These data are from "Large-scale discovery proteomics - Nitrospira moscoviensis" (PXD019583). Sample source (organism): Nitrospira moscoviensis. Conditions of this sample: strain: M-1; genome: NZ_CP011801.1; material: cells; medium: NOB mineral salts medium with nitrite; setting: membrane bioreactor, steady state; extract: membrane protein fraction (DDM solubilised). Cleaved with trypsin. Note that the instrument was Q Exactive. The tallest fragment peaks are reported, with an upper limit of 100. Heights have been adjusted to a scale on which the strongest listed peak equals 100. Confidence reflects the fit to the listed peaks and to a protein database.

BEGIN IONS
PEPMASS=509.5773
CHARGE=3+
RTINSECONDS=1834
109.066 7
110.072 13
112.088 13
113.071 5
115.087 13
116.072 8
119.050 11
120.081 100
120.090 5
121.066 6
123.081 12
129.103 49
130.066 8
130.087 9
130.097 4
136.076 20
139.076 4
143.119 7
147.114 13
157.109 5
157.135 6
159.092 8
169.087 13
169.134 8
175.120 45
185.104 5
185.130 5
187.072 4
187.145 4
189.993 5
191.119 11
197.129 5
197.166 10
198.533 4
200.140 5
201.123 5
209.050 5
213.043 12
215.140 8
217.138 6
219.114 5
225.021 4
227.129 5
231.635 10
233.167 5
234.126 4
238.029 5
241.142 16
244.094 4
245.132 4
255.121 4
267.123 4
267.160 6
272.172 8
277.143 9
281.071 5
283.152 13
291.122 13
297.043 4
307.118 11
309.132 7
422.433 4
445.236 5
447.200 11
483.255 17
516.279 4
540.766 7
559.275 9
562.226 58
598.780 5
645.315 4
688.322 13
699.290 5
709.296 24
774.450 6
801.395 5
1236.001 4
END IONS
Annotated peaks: 175.120: y(1); 231.635: y(3)++; 483.255: y(7)++; 540.766: y(8)++; 185.104: b(1); 447.200: b(3); 562.226: b(4); 709.296: b(5); 445.236: y(3)-NH3; 688.322: y(5)-NH3; 157.109: a(1); 112.088: imm. R-NH3; 120.081: imm. F
Hits:
1) [Formyl]-RFDDFLNEMRR | 80%